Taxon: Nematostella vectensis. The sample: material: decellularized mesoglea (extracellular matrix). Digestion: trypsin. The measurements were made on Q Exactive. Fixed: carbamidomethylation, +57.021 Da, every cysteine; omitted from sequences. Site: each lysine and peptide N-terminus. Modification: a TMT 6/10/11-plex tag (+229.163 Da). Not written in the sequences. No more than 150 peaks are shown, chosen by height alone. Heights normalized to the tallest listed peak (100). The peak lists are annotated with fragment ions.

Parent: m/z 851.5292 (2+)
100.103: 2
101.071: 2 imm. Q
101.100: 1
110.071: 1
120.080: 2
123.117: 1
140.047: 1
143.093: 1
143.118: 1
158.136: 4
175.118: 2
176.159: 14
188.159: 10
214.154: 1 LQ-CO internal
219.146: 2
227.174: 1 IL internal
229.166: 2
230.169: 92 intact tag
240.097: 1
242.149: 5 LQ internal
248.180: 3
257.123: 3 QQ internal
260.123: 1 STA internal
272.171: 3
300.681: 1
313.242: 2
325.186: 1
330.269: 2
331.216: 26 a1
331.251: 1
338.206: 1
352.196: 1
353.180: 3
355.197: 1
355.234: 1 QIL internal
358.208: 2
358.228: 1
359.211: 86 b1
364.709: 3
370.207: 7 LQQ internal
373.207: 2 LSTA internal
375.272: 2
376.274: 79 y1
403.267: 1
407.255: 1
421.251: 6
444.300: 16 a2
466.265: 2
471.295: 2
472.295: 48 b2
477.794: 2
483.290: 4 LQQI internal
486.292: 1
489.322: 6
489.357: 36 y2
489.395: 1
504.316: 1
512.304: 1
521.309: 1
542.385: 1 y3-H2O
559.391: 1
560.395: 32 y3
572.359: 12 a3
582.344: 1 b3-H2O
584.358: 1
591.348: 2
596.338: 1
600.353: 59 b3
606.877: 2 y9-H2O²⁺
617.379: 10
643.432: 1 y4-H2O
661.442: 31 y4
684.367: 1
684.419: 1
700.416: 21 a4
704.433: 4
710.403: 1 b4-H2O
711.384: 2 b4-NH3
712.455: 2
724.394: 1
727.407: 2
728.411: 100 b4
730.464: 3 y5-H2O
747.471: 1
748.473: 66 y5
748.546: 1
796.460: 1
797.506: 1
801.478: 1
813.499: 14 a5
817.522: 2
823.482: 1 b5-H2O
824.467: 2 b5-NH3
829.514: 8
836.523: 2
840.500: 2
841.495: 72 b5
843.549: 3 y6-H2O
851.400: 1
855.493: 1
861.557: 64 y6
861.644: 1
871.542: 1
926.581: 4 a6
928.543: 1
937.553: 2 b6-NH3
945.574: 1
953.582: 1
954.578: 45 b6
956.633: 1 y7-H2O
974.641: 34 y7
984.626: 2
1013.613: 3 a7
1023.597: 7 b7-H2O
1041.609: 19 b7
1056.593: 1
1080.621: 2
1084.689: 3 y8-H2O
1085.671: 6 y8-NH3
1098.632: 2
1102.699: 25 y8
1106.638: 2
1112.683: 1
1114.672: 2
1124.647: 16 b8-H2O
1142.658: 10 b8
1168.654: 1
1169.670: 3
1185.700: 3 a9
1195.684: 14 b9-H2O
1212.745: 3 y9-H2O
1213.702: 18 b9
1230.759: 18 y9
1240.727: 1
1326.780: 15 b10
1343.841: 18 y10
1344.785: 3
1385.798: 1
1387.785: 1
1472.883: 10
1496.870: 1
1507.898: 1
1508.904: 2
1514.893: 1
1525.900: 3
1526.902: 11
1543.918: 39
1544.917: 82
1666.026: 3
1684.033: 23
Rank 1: ELQQILSTALK
Estimated confidence: almost certain
Not ruled out: none found
Mods: only the fixed ones
Calculated mass: 1701.0442 Da
Intensity explained: 77%
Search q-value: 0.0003
Order taken from the database: none